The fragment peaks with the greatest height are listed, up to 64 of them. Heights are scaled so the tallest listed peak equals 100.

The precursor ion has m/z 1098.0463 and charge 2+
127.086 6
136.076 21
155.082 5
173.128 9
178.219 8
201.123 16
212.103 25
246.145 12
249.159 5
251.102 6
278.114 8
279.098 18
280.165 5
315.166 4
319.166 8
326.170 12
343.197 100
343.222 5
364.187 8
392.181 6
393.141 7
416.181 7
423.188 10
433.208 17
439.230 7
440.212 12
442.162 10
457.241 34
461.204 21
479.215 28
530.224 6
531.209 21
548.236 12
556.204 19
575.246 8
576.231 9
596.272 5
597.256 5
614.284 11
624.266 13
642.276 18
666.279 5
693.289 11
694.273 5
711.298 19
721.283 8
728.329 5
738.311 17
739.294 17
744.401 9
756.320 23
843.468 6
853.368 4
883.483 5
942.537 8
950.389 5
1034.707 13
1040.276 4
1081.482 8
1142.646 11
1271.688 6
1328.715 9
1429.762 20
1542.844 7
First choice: SEDASYITGETVVVGGGTPSRL
Assignment confidence: fairly confident
Modifications: none
Molecular formula: C93H151N25O36
Theoretical neutral mass: 2194.0754 Da
Error: +1.2 ppm
Share of listed intensity explained: 12%
Fragment annotation:
127.086 6 unassigned
136.076 21 immonium Y
155.082 5 unassigned
173.128 9 unassigned
178.219 8 unassigned
201.123 16 unassigned
212.103 25 unassigned
246.145 12 unassigned
249.159 5 unassigned
251.102 6 unassigned
278.114 8 unassigned
279.098 18 unassigned
280.165 5 unassigned
315.166 4 unassigned
319.166 8 unassigned
326.170 12 unassigned
343.197 100 unassigned
343.222 5 unassigned
364.187 8 unassigned
392.181 6 unassigned
393.141 7 unassigned
416.181 7 unassigned
423.188 10 unassigned
433.208 17 unassigned
439.230 7 unassigned
440.212 12 unassigned
442.162 10 unassigned
457.241 34 unassigned
461.204 21 unassigned
479.215 28 unassigned
530.224 6 unassigned
531.209 21 unassigned
548.236 12 unassigned
556.204 19 unassigned
575.246 8 unassigned
576.231 9 unassigned
596.272 5 unassigned
597.256 5 unassigned
614.284 11 unassigned
624.266 13 unassigned
642.276 18 unassigned
666.279 5 unassigned
693.289 11 unassigned
694.273 5 unassigned
711.298 19 unassigned
721.283 8 unassigned
728.329 5 unassigned
738.311 17 unassigned
739.294 17 unassigned
744.401 9 y8
756.320 23 unassigned
843.468 6 y9
853.368 4 unassigned
883.483 5 unassigned
942.537 8 y10
950.389 5 unassigned
1034.707 13 unassigned
1040.276 4 unassigned
1081.482 8 unassigned
1142.646 11 y12
1271.688 6 y13
1328.715 9 y14
1429.762 20 y15
1542.844 7 y16
Apparently also in the isolation window: SLYDYNPNL (1+), giving b2 201.123, y2 246.145, y3 343.197, b3 364.187, y4 457.241, b4 479.215, b5 642.276, b6 756.320, b7 853.368

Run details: Sampled organism(s): Homo sapiens. Recorded for this sample: extract: HLA-I bound peptides (immunoprecipitation). Measurement was carried out with no protease digestion. Note that the data were acquired on Orbitrap Fusion Lumos with HCD fragmentation.